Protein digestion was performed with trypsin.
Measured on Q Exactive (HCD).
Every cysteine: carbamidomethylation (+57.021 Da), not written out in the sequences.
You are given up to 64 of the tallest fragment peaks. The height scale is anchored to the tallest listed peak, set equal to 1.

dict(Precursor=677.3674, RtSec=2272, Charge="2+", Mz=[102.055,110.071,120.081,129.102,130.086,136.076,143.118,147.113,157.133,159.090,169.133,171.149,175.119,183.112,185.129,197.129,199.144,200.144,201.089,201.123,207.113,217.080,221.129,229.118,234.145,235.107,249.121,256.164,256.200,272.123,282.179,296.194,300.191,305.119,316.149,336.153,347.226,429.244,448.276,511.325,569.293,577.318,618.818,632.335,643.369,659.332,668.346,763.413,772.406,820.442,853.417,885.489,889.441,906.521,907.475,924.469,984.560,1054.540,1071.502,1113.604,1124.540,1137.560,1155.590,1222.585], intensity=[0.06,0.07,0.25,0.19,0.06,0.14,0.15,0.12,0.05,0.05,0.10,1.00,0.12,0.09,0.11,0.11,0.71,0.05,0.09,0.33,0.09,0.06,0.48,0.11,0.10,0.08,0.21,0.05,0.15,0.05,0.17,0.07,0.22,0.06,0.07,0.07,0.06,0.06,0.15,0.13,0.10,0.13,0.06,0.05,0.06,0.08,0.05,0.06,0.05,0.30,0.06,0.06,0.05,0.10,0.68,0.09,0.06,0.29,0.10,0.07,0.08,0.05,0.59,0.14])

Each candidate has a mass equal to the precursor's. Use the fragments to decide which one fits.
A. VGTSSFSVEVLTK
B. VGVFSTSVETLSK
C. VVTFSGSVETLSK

VVTFSGSVETLSK, labeled C. Matched fragment ions of the b and y series: 1 for A, 7 for B and 12 for C.

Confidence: 0.99
Matched peaks: 102.055 [E immonium], 120.081 [F immonium], 129.102 [y1-18], 130.086 [y1-17], 147.113 [y1], 171.149 [a2], 183.112 [internal VT-18], 199.144 [b2], 201.123 [internal VT], 207.113 [internal FS-28], 221.129 [internal TF-28], 229.118 [internal VE], 234.145 [y2], 235.107 [internal FS], 249.121 [internal TF], 282.179 [b3-18], 300.191 [b3], 316.149 [internal SVE], 336.153 [internal TFS], 347.226 [y3], 448.276 [y4], 569.293 [y11-18^2], 577.318 [y5], 763.413 [y7], 820.442 [y8], 907.475 [y9], 1054.540 [y10], 1155.590 [y11]